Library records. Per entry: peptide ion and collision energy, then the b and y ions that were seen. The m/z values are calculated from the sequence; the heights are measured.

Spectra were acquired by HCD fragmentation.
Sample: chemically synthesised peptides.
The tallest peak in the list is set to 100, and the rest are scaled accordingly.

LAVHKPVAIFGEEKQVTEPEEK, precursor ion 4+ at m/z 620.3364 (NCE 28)
(147.113, 17%) [y1+] | (185.128, 21%) [b2+] | (276.155, 12%) [y2+] | (373.240, 17%) [b7++] |
(408.758, 21%) [b8++] | (465.300, 29%) [b9++] | (502.251, 38%) [y4+] | (517.251, 8%) [y13+++] |
(538.834, 12%) [b10++] | (544.285, 4%) [y9++] | (549.351, 8%) [b5+] | (608.806, 12%) [y10++] |
(631.293, 8%) [y5+] | (686.697, 8%) [y18+++] | (696.388, 8%) [b13++] | (701.838, 62%) [y12++] |
(732.341, 33%) [y6+] | (745.472, 4%) [b7+] | (760.435, 8%) [b14++] | (765.406, 25%) [y20+++] |
(775.373, 100%) [y13++] | (789.085, 12%) [y21+++] | (816.509, 21%) [b8+] | (824.464, 8%) [b15++] |
(831.409, 21%) [y7+] | (831.915, 12%) [y14++] | (867.433, 17%) [y15++] | (929.593, 12%) [b9+] |
(959.468, 8%) [y8+] | (965.494, 25%) [y17++] | (989.044, 8%) [b18++] | (1029.541, 8%) [y18++]

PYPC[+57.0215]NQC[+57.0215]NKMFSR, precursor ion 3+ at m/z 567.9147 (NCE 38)
(175.119, 88%) [y1+] | (261.123, 50%) [b2+] | (262.151, 34%) [y2+] | (409.219, 87%) [y3+] |
(471.718, 5%) [y7++] | (540.260, 100%) [y4+] | (592.769, 15%) [y9++] | (668.355, 32%) [y5+] |
(672.784, 64%) [y10++] | (721.310, 83%) [y11++] | (782.398, 46%) [y6+] | (802.842, 5%) [y12++] |
(942.428, 67%) [y7+] | (1070.487, 33%) [y8+] | (1184.530, 64%) [y9+] | (1344.561, 36%) [y10+]

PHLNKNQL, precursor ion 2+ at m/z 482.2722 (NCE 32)
(132.102, 4%) [y1+] | (235.119, 100%) [b2+] | (260.160, 5%) [y2+] | (348.203, 11%) [b3+] |
(352.696, 6%) [b6++] | (374.203, 5%) [y3+] | (416.725, 11%) [b7++] | (433.746, 48%) [y7++] |
(462.246, 10%) [b4+] | (502.298, 9%) [y4+] | (590.341, 7%) [b5+] | (616.341, 19%) [y5+] |
(704.384, 4%) [b6+] | (729.425, 26%) [y6+] | (866.484, 8%) [y7+]

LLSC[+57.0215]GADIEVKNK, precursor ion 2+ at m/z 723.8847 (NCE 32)
(147.113, 11%) [y1+] | (227.175, 55%) [b2+] | (261.156, 29%) [y2+] | (314.207, 11%) [b3+] |
(389.251, 30%) [y3+] | (488.319, 24%) [y4+] | (567.285, 33%) [y10++] | (610.801, 67%) [y11++] |
(617.362, 21%) [y5+] | (667.343, 25%) [y12++] | (717.324, 5%) [b7+] | (730.446, 22%) [y6+] |
(845.473, 22%) [y7+] | (916.510, 12%) [y8+] | (959.450, 5%) [b9+] | (973.531, 61%) [y9+] |
(1133.562, 26%) [y10+] | (1220.594, 100%) [y11+]

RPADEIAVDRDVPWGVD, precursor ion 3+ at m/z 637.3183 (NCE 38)
(134.045, 11%) [y1+] | (233.113, 11%) [y2+] | (254.161, 3%) [b2+] | (285.138, 2%) [b5++] |
(440.225, 26%) [b4+] | (476.214, 3%) [y4+] | (562.296, 6%) [b10++] | (569.268, 15%) [b5+] |
(573.267, 7%) [y5+] | (619.810, 100%) [b11++] | (669.344, 28%) [b12++] | (682.352, 7%) [b6+] |
(717.870, 6%) [b13++] | (753.389, 10%) [b7+] | (810.910, 14%) [b14++] | (839.421, 92%) [b15++] |
(852.457, 3%) [b8+] | (967.484, 11%) [b9+] | (1238.612, 4%) [b11+]

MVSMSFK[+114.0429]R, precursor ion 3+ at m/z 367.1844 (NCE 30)
(175.119, 25%) [y1+] | (231.116, 14%) [b2+] | (318.148, 10%) [b3+] | (326.182, 2%) [y4++] |
(391.703, 2%) [y5++] | (417.257, 20%) [y2+] | (564.325, 23%) [y3+] | (651.357, 100%) [y4+] |
(782.398, 15%) [y5+] | (869.430, 20%) [y6+]

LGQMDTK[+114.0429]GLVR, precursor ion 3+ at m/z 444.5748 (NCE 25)
(171.113, 15%) [b2+] | (175.119, 12%) [y1+] | (274.187, 14%) [y2+] | (299.171, 18%) [b3+] |
(343.719, 16%) [y5++] | (387.271, 10%) [y3+] | (394.243, 27%) [y6++] | (430.212, 3%) [b4+] |
(444.293, 100%) [y4+] | (451.756, 13%) [y7++] | (517.277, 24%) [y8++] | (545.239, 11%) [b5+] |
(581.306, 26%) [y9++] | (609.817, 78%) [y10++] | (646.286, 4%) [b6+] | (686.431, 8%) [y5+] |
(787.478, 7%) [y6+] | (902.505, 12%) [y7+] | (945.446, 2%) [b8+] | (1033.546, 10%) [y8+]

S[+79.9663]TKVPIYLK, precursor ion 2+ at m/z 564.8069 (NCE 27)
(147.113, 18%) [y1+] | (260.197, 13%) [y2+] | (397.148, 3%) [b3+] | (423.260, 9%) [y3+] |
(430.784, 11%) [y7++] | (481.308, 16%) [y8++] | (496.217, 9%) [b4+] | (536.344, 2%) [y4+] |
(633.397, 100%) [y5+] | (706.354, 4%) [b6+] | (732.465, 85%) [y6+] | (860.560, 7%) [y7+] |
(869.417, 5%) [b7+] | (982.501, 2%) [b8+]

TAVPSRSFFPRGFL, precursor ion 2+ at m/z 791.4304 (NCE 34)
(132.102, 5%) [y1+] | (173.092, 100%) [b2+] | (272.160, 16%) [b3+] | (279.170, 6%) [y2+] |
(369.213, 1%) [b4+] | (492.293, 2%) [y4+] | (563.811, 4%) [y9++] | (589.346, 20%) [y5+] |
(607.327, 2%) [y10++] | (612.346, 8%) [b6+] | (623.838, 34%) [b11++] | (652.349, 8%) [b12++] |
(655.854, 37%) [y11++] | (699.378, 2%) [b7+] | (705.388, 10%) [y12++] | (725.883, 12%) [b13++] |
(736.414, 13%) [y6+] | (740.907, 8%) [y13++] | (846.447, 7%) [b8+] | (883.482, 11%) [y7+] |
(970.515, 25%) [y8+] | (993.515, 25%) [b9+] | (1310.700, 8%) [y11+]

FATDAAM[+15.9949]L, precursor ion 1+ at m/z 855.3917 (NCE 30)
(132.102, 6%) [y1+] | (219.113, 34%) [b2+] | (279.137, 100%) [y2+] | (320.160, 14%) [b3+] |
(350.174, 41%) [y3+] | (421.212, 12%) [y4+] | (435.187, 40%) [b4+] | (506.225, 39%) [b5+] |
(577.262, 48%) [b6+] | (637.286, 12%) [y6+] | (724.297, 9%) [b7+]

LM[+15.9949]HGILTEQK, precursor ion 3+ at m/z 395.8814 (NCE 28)
(147.113, 9%) [y1+] | (199.596, 4%) [b3++] | (228.107, 3%) [b4++] | (253.134, 7%) [y4++] |
(261.127, 2%) [b2+] | (275.171, 28%) [y2+] | (284.649, 4%) [b5++] | (309.676, 7%) [y5++] |
(341.191, 1%) [b6++] | (391.715, 2%) [b7++] | (398.186, 5%) [b3+] | (404.214, 14%) [y3+] |
(455.207, 35%) [b4+] | (463.259, 6%) [y8++] | (505.262, 100%) [y4+] | (536.776, 18%) [y9++] |
(568.291, 62%) [b5+] | (618.346, 42%) [y5+] | (681.375, 7%) [b6+] | (731.430, 2%) [y6+] |
(788.451, 6%) [y7+]